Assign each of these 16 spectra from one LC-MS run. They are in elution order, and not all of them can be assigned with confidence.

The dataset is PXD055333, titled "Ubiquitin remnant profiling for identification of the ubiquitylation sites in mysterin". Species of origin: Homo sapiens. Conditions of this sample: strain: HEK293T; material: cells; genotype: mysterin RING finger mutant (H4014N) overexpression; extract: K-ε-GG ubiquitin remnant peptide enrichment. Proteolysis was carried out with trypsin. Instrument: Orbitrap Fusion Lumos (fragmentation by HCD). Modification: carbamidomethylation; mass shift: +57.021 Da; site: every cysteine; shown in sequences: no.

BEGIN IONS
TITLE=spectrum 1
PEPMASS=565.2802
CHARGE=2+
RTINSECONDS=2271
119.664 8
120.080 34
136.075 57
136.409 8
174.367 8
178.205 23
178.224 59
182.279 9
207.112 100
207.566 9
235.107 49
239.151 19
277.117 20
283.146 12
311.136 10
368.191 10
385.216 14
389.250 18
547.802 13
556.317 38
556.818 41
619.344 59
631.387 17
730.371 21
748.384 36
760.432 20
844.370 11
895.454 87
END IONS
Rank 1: AYFETEK(gg)K (tentative) or AYFETEKK(gg) (tentative)
Observed mass: 1128.546 Da
Identified fragments for the first candidate:
389.250  y2
619.344  y4
748.384  y5
895.454  y6
235.107  b2
730.371  y5-H2O
207.112  a2
277.117  int(FE)
120.080  Imm-F
136.075  Imm-Y

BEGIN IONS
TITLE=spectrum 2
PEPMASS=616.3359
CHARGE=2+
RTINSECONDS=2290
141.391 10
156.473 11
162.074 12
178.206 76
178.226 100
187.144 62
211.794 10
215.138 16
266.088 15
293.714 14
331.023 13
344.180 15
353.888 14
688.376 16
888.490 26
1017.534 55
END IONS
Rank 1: TIETVK(gg)AAER (fairly confident)
Chemical formula: C51H90N16O19 | Matched intensity: 41% | Observed mass: 1230.657 Da
Identified fragments:
688.376  y5
888.490  y7
1017.534  y8
215.138  b2
344.180  b3
187.144  a2

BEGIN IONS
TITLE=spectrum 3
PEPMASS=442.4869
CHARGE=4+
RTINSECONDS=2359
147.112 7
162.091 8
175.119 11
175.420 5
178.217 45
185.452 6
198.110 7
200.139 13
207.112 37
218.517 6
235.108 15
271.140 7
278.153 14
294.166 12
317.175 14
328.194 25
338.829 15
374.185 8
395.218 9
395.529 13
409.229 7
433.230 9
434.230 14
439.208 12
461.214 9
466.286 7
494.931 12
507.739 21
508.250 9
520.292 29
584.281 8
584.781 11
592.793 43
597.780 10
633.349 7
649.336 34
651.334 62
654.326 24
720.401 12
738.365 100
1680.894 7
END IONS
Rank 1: NLK(gg)LGIHEDSTNRR (fairly confident)
Chemical formula: C72H123N27O25 | Matched intensity: 29% | Observed mass: 1765.918 Da
Identified fragments:
175.119  y1
633.349  y5
317.175  y5++
439.208  y7++
507.739  y8++
338.829  y8+++
592.793  y10++
395.529  y10+++
649.336  y11++
433.230  y11+++
584.281  y10-NH3++
200.139  a2
584.781  y10-NH3++ isotope

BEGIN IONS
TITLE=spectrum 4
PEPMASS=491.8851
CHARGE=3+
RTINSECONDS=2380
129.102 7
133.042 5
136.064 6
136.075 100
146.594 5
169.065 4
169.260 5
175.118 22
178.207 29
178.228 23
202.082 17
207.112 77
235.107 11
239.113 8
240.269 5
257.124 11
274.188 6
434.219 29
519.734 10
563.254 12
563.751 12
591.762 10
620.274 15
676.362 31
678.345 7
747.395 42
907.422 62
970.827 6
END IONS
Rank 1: AYGGSMCAK(gg)CVR (confident)
Chemical formula: C58H96N20O19S3 | Matched intensity: 80% | Observed mass: 1472.633 Da
Identified fragments:
175.118  y1
274.188  y2
434.219  y3
676.362  y4
747.395  y5
907.422  y6
519.734  y7++
563.254  y8++
591.762  y9++
620.274  y10++
235.107  b2
207.112  a2
202.082  int(GGS)
133.042  Imm-C(cam)
136.075  Imm-Y
563.751  y8++ isotope

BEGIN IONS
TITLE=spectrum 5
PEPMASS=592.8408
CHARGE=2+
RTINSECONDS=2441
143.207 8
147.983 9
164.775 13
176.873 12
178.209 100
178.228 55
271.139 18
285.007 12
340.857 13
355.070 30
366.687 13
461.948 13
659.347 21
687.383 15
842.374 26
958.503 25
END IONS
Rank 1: ILGK(gg)QENIR (fairly confident)
Chemical formula: C50H89N17O16 | Matched intensity: 12% | Observed mass: 1183.667 Da
Identified fragments:
659.347  y5
958.503  y7

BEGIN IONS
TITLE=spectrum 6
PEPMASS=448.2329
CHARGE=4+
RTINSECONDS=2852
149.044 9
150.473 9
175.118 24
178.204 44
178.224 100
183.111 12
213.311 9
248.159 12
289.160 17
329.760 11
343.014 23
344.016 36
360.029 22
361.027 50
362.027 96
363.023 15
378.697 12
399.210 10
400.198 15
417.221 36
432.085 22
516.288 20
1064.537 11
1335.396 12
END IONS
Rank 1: K(gg)NYVHFAATQVQNR (fairly confident)
Chemical formula: C78H120N26O23 | Matched intensity: 21% | Observed mass: 1788.902 Da
Identified fragments:
175.118  y1
289.160  y2
417.221  y3
516.288  y4
378.697  b5++
399.210  y3-H2O
400.198  y3-NH3

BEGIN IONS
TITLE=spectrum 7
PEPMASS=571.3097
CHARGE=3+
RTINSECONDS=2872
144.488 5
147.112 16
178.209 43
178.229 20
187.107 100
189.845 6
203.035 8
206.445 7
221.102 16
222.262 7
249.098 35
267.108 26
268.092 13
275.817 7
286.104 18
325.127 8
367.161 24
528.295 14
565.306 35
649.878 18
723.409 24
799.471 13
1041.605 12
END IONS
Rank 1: EHFGTVK(gg)THLTSLK (fairly confident)
Chemical formula: C76H122N22O23 | Matched intensity: 41% | Observed mass: 1710.907 Da
Identified fragments:
147.112  y1
799.471  y7
1041.605  y8
649.878  y11++
723.409  y12++
528.295  y13+++
267.108  b2
249.098  b2-H2O
565.306  precursor-H2O+++

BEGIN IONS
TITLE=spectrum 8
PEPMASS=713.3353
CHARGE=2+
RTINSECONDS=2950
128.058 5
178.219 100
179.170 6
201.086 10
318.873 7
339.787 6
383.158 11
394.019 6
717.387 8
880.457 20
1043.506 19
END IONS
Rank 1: (pyro)-QAAEYYEK(gg)AQK (fairly confident) or (pyro)-QAAEYYEKAQK(gg) (doubtful)
Chemical formula: C63H92N16O22 | Matched intensity: 29% | Observed mass: 1424.656 Da
Identified fragments for the first candidate:
717.387  y5
880.457  y6
1043.506  y7
383.158  b4

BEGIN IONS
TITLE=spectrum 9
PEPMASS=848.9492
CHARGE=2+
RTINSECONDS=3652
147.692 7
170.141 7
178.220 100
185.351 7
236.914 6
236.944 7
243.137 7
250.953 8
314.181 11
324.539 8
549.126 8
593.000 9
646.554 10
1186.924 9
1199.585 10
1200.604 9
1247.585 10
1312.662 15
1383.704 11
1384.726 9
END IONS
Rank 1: AK(gg)AIFENTLSTYPK (tentative)
Observed mass: 1695.884 Da
Identified fragments:
1199.585  y10
1312.662  y11
1383.704  y12
314.181  b2

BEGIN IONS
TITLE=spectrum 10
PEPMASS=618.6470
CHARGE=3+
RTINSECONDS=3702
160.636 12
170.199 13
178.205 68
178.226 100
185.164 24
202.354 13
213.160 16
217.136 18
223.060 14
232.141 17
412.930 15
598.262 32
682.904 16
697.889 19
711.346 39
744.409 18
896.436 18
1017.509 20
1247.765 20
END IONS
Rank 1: LVMK(gg)DSAVNAICYGAK (fairly confident)
Chemical formula: C79H132N22O25S2 | Matched intensity: 26% | Observed mass: 1852.919 Da
Identified fragments:
598.262  y5
711.346  y6
896.436  y8
213.160  b2
185.164  a2

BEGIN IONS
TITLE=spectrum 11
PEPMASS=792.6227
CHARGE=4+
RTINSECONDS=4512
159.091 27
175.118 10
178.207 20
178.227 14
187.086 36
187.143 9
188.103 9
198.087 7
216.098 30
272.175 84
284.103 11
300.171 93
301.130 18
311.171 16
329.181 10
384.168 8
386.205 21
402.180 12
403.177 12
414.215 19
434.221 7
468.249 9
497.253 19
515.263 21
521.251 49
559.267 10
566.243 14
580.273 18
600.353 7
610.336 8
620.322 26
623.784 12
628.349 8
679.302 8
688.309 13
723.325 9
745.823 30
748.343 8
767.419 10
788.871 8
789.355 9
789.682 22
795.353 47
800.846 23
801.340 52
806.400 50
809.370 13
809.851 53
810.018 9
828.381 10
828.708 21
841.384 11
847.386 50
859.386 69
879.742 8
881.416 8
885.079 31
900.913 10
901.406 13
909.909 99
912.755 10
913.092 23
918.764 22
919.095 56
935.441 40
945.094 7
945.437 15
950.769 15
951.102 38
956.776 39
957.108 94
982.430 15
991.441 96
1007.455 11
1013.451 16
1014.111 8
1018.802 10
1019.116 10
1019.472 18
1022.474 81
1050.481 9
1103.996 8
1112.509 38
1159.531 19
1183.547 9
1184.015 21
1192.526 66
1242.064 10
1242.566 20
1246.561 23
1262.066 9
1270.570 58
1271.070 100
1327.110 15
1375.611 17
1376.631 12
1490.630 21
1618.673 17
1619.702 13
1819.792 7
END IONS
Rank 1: LWNTLGVCK(gg)YTVQDESHSEWVSCVR (confident)
Chemical formula: C137H207N39O44S2 | Matched intensity: 81% | Observed mass: 3166.462 Da
Identified fragments:
175.118  y1
434.221  y3
521.251  y4
620.322  y5
806.400  y6
935.441  y7
1022.474  y8
1159.531  y9
580.273  y9++
1246.561  y10
623.784  y10++
1375.611  y11
688.309  y11++
1490.630  y12
745.823  y12++
809.851  y13++
859.386  y14++
909.909  y15++
991.441  y16++
1112.509  y17++
1192.526  y18++
795.353  y18+++
1242.064  y19++
828.381  y19+++
1270.570  y20++
847.386  y20+++
1327.110  y21++
885.079  y21+++
918.764  y22+++
956.776  y23+++
1018.802  y24+++
300.171  b2
414.215  b3
515.263  b4
628.349  b5
679.302  y11-H2O++
800.846  y13-H2O++
801.340  y13-NH3++
900.913  y15-H2O++
982.430  y16-H2O++
1103.996  y17-NH3++
1184.015  y18-NH3++
1262.066  y20-NH3++
497.253  b4-H2O
610.336  b5-H2O
272.175  a2
600.353  a5
188.103  int(NT-CO)
198.087  int(NT-H2O)
216.098  int(NT)
301.130  int(WN)
311.171  int(NTL-H2O)
329.181  int(NTL)
384.168  int(WNT-H2O)
386.205  int(NTLG)
402.180  int(WNT)
403.177  int(CK(gg))
559.267  int(GVCK(gg))
566.243  int(CK(gg)Y)
159.091  Imm-W
828.708  y19+++ isotope
919.095  y22+++ isotope
957.108  y23+++ isotope
1242.566  y19++ isotope
1271.070  y20++ isotope

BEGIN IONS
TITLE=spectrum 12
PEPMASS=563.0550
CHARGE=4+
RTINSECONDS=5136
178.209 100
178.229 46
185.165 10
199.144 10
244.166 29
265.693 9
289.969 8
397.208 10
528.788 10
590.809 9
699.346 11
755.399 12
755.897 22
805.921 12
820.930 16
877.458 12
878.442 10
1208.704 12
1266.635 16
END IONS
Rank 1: (pyro)-QSVVVLMGSLAKHLDK(gg)SDPK (tentative) or (pyro)-QSVVVLMGSLAK(gg)HLDKSDPK (tentative)
Observed mass: 2248.191 Da
Identified fragments for the first candidate:
244.166  y2
755.399  y13++
820.930  y14++
877.458  y15++
397.208  b4

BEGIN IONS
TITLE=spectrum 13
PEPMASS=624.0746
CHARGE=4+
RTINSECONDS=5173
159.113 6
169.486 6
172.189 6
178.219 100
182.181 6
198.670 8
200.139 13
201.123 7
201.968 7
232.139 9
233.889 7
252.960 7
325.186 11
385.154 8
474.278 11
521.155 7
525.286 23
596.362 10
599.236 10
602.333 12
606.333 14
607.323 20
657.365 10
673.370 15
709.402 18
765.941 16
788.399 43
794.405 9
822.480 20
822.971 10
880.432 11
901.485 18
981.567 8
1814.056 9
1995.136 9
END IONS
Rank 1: EGFDPAIVKDPLFYLDAQK(gg)GR (fairly confident)
Chemical formula: C114H173N29O34 | Matched intensity: 24% | Observed mass: 2492.269 Da
Identified fragments:
232.139  y2
474.278  y3
602.333  y4
673.370  y5
788.399  y6
901.485  y7
599.236  b6-H2O

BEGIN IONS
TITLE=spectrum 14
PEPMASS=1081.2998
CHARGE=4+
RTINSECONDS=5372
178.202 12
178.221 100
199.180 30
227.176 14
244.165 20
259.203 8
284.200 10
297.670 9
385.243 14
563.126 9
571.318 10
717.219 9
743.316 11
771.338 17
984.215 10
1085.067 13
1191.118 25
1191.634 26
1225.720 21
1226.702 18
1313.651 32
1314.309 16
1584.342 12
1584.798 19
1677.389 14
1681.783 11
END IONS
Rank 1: LLGTPTEEQWPSMTK(gg)LPDYKPYPM(ox)YPATTSLVNVVPK (doubtful) or LLGTPTEEQWPSM(ox)TKLPDYK(gg)PYPMYPATTSLVNVVPK (doubtful) or LLGTPTEEQWPSM(ox)TK(gg)LPDYKPYPMYPATTSLVNVVPK (doubtful)
Observed mass: 4321.170 Da
Identified fragments for the first candidate:
244.165  y2
1225.720  y12
1584.342  y27++
227.176  b2
284.200  b3
385.243  b4
199.180  a2
771.338  int(PTEEQW)

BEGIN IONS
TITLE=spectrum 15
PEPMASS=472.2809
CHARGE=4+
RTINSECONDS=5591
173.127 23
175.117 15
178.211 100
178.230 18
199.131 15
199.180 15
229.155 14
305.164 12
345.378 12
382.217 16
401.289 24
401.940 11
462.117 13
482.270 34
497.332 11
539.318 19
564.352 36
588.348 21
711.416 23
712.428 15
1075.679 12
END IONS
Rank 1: TVALGHRLDIVFYLLR (fairly confident)
Chemical formula: C89H144N24O21 | Matched intensity: 38% | Observed mass: 1885.094 Da
Identified fragments:
175.117  y1
401.289  y3
564.352  y4
711.416  y5
482.270  b9++
588.348  b11++
173.127  a2

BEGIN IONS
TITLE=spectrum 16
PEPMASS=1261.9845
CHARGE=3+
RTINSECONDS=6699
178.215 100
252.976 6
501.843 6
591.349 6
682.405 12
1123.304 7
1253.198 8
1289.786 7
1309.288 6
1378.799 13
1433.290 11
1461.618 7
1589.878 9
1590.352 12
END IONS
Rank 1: DDDFLGGAECSLGQIVSSQVLTLPLMLK(gg)PGKPAGR (tentative)
Observed mass: 3782.932 Da
Identified fragments:
682.405  y7
1378.799  y12
1309.288  y24++
1589.878  y30++